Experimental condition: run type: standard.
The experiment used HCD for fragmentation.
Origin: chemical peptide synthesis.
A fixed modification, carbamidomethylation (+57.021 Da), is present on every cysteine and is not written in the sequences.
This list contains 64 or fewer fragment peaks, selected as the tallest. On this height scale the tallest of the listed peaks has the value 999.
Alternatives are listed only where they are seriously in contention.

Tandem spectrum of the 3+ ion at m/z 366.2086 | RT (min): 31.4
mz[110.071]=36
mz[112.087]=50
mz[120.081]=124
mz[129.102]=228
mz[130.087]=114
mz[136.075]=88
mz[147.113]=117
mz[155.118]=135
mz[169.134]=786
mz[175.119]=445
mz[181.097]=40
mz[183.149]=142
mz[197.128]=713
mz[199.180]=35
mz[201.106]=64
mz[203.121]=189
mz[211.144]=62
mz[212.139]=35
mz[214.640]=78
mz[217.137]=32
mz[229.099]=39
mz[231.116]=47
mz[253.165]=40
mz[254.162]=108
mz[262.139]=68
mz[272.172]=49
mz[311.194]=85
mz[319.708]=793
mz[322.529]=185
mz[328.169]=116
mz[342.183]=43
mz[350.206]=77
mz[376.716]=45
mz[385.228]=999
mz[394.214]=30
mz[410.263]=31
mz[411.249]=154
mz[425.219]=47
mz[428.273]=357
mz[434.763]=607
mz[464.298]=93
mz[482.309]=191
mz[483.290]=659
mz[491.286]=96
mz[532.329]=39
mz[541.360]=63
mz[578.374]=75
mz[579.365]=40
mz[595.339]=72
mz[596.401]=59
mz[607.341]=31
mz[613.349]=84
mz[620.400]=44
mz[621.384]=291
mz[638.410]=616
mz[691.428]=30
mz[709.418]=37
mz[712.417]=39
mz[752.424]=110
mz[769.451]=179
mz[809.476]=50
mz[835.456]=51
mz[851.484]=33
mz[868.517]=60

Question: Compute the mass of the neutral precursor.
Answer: Result 1095.604 Da; calc: (m/z − 1.00728) × 3.

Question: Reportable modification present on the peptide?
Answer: No modifications to list.

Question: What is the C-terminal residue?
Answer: R, arginine.

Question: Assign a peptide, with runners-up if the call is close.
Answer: MPVMPIPRR - very strong, 99%

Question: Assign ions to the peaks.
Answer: y1 (175.119), y3 (428.273), y3^2 (214.640), y4 (541.360), y5 (638.410), y5^2 (319.708), y6 (769.451), y6^2 (385.228), y7 (868.517), y7^2 (434.763), y8^2 (483.290), y8^3 (322.529), b2 (229.099), b3 (328.169), y3-H2O (410.263), y3-NH3 (411.249), y5-NH3 (621.384), y5-NH3^2 (311.194), y6-NH3 (752.424), y6-NH3^2 (376.716), y7-NH3 (851.484), a2 (201.106), internal PV-CO (169.134), internal PI-CO (183.149), internal PV (197.128), internal VM-CO (203.121), internal PI (211.144), internal VM (231.116), internal PR (254.162), internal MPI (342.183), internal PVMP (425.219), internal PIPR (464.298), imm R-NH3 (112.087)